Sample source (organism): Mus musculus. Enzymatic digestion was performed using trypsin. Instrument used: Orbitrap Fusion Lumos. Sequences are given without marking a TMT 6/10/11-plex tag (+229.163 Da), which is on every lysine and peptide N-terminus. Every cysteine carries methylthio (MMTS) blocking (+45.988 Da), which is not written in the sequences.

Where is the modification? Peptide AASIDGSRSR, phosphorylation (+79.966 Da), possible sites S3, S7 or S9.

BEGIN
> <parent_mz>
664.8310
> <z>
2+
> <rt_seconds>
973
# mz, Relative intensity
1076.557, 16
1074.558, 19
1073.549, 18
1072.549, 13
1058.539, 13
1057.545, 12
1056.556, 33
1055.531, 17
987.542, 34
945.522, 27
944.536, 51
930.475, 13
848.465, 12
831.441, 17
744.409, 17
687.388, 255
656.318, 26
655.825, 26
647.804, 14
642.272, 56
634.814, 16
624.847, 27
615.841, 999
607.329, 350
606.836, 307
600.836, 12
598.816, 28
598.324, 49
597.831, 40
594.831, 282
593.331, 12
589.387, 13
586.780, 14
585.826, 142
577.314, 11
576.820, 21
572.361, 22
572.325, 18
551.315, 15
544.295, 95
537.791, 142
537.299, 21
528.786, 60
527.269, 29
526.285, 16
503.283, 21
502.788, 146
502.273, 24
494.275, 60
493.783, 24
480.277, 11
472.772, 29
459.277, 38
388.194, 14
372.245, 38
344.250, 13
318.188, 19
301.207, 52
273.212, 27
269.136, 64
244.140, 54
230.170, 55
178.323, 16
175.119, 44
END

The modification is located at S9, i.e. AASIDGSRS(+79.97)R. The evidence from b8++ at 494.275, b7 at 831.441 and b8 at 987.542 fits S9 and not S7. A fit to b8++ at 494.275, y5 at 642.272 and b5 at 687.388 is obtained with S9 and not with S3.

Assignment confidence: firm, 99%
Assignments:
- 175.119: y1
- 230.170: intact tag
- 244.140: y2-H3PO4
- 273.212: a1
- 301.207: b1
- 344.250: a2
- 372.245: b2
- 459.277: b3
- 494.275: b8++
- 528.786: b9-H3PO4++
- 544.295: y5-H3PO4
- 572.361: b4
- 615.841: parent-H3PO4++
- 642.272: y5
- 655.825: parent-H2O++
- 656.318: parent-NH3++
- 687.388: b5
- 744.409: b6
- 831.441: b7
- 930.475: y9-H3PO4
- 987.542: b8
- 1056.556: b9-H3PO4